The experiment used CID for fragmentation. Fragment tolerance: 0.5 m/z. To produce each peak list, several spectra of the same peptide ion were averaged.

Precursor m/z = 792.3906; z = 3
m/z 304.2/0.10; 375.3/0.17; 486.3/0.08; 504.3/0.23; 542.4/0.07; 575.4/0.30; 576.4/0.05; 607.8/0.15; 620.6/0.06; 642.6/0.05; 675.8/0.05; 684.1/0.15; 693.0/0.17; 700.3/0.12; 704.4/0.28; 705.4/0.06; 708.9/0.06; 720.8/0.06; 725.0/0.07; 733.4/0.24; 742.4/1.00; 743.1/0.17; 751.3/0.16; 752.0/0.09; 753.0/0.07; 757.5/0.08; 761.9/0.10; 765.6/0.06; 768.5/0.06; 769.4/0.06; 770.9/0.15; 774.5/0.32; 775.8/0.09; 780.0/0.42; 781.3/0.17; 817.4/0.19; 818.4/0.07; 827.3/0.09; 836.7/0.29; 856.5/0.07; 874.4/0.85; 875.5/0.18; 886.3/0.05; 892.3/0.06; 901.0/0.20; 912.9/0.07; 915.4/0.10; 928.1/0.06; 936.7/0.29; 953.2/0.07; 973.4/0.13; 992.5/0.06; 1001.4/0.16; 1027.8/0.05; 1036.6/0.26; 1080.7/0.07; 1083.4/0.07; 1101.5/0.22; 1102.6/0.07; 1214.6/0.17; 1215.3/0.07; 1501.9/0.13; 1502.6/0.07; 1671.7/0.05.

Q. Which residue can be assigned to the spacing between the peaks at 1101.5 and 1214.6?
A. Gap of 113.1 observed, consistent with residue mass 113.1 for leucine or isoleucine (L/I).

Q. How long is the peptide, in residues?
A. Residues: 23.

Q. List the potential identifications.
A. QSPSASDIESVLSTVGIEAEAER [0.99]

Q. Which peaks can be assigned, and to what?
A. [(304.2, "y2"), (375.3, "y3"), (486.3, "y4-H2O"), (504.3, "y4"), (542.4, "b11-H2O++"), (575.4, "y5"), (576.4, "y5 iso1"), (607.8, "b12++"), (693.0, "b14-H2O++"), (704.4, "y6"), (705.4, "y6 iso1"), (742.4, "b15-H2O++"), (751.3, "b15++"), (768.5, "b8-H2O"), (770.9, "b16-H2O++"), (780.0, "b16++"), (817.4, "y7"), (818.4, "y7 iso1"), (836.7, "b17++"), (856.5, "y8-H2O"), (874.4, "y8"), (875.5, "y8 iso1"), (915.4, "b9"), (936.7, "b19++"), (953.2, "y18++"), (973.4, "y9"), (1001.4, "b20++"), (1036.6, "b21++"), (1080.7, "y21++"), (1101.5, "b11"), (1102.6, "b11 iso1"), (1214.6, "b12"), (1501.9, "b15")]

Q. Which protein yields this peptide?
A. Large ribosomal subunit protein P2B (rpp202, P17478), residues 16 to 38.

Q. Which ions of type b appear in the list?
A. b9, b11, b12, b15, b16, b17, b19, b20 and b21.

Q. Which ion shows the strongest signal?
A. At m/z 742.4: b15-H2O++, corresponding to the first 15 residues (QSPSASDIESVLSTV), charge 2+ after loss of water.

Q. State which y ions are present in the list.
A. y2, y3, y4, y5, y6, y7, y8, y9, y18 and y21.